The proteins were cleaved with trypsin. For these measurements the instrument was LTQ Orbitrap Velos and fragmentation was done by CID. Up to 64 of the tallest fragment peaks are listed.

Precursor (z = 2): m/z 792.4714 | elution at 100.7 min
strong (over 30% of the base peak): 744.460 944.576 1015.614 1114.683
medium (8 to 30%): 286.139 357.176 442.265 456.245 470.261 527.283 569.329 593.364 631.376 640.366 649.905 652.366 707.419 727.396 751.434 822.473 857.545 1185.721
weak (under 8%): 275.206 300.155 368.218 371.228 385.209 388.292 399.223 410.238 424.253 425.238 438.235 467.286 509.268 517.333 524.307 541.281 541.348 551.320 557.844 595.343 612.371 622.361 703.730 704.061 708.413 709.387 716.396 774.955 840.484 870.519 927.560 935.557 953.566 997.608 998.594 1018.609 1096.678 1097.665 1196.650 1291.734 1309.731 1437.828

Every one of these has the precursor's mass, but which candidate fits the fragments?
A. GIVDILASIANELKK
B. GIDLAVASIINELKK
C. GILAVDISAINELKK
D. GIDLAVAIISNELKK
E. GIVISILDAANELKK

Option: B; peptide: GIDLAVASIINELKK.

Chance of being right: 99%
Interpreted peaks: {"275.206": "y2+", "388.292": "y3+", "517.333": "y4+", "631.376": "y5+", "744.460": "y6+", "857.545": "y7+", "944.576": "y8+", "1015.614": "y9+", "1114.683": "y10+", "557.844": "y10++", "1185.721": "y11+", "593.364": "y11++", "649.905": "y12++", "707.419": "y13++", "286.139": "b3+", "399.223": "b4+", "470.261": "b5+", "569.329": "b6+", "640.366": "b7+", "727.396": "b8+", "840.484": "b9+", "953.566": "b10+", "1196.650": "b12+", "1309.731": "b13+", "1437.828": "b14+", "997.608": "y9-H2O+", "998.594": "y9-NH3+", "1096.678": "y10-H2O+", "1097.665": "y10-NH3+", "551.320": "b6-H2O+", "622.361": "b7-H2O+", "709.387": "b8-H2O+", "822.473": "b9-H2O+", "935.557": "b10-H2O+", "1291.734": "b13-H2O+", "371.228": "a4+", "442.265": "a5+", "612.371": "a7+", "300.155": "internal DLA", "357.176": "internal INE"}